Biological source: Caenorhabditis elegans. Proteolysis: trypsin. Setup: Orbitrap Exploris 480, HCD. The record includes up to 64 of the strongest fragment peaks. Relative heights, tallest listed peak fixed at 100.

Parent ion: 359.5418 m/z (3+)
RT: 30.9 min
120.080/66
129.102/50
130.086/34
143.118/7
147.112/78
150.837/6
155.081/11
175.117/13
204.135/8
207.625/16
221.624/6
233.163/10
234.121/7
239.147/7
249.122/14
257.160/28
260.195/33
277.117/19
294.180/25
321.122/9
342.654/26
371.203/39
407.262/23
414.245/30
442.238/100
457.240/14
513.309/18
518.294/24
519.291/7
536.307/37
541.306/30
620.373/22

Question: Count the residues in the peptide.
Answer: It has 9 residues.

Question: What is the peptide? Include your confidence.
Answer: VRDAVEFLK
Match probability: 0.99

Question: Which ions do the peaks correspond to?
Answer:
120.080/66 b2-NH3 2+
129.102/50 y1-H2O
130.086/34 y1-NH3
143.118/7 unknown
147.112/78 y1
150.837/6 unknown
155.081/11 unknown
175.117/13 unknown
204.135/8 y3 2+
207.625/16 unknown
221.624/6 b4 2+
233.163/10 unknown
234.121/7 unknown
239.147/7 b2-NH3
249.122/14 internal-EF-CO
257.160/28 unknown
260.195/33 y2
277.117/19 internal-EF
294.180/25 unknown
321.122/9 unknown
342.654/26 unknown
371.203/39 b3
407.262/23 y3
414.245/30 a4
442.238/100 b4
457.240/14 b8-NH3 2+
513.309/18 a5
518.294/24 y4-H2O
519.291/7 unknown
536.307/37 y4
541.306/30 b5
620.373/22 unknown

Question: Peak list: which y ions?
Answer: y1, y2, y3 and y4.